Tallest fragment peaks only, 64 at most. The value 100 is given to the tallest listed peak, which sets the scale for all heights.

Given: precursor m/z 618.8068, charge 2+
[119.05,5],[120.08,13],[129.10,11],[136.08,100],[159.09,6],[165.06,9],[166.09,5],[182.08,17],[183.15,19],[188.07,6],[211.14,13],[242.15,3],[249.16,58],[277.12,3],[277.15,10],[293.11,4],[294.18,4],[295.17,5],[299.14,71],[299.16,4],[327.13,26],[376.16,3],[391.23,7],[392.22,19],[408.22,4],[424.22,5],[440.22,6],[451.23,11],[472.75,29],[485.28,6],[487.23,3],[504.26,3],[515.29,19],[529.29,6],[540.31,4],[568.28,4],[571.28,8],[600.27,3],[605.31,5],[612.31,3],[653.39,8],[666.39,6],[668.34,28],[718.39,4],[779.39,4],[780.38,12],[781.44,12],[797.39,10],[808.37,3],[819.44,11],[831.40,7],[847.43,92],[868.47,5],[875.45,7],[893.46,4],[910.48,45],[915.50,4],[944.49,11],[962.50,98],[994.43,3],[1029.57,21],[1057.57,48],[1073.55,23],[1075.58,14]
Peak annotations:
166.09	y1 +F
294.18	y2 +K
408.22	y3 +N
612.31	y5 +GF
797.39	y7 +QG
910.48	y8 +L
1073.55	y9 +Y
327.13	b2 +YY
440.22	b3 +L
568.28	b4 +Q
277.15	y2-NH3
780.38	y7-NH3
893.46	y8-NH3
299.14	a2
376.16	int(GGFN)
120.08	imm F
136.08	imm Y
Peptide matches: {"YYLQGGFNKF": "confident"}
Mods: none | Chemical formula: C61H81N13O15 | Monoisotopic mass: 1235.5975 Da | Mass error: +1.2 ppm | Bond coverage: 8 of 9 | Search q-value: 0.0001 | From protein: Dual specificity protein phosphatase 7 (DUSP7, Q16829) | Species: Homo sapiens | Residues the ladder does not order: G6-F7

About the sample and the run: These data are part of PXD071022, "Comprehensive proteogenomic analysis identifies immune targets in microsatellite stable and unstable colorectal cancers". The specimen is from Homo sapiens. Was there a digestion step? No, the peptides were measured without protease treatment. Which instrument? Orbitrap Ascend.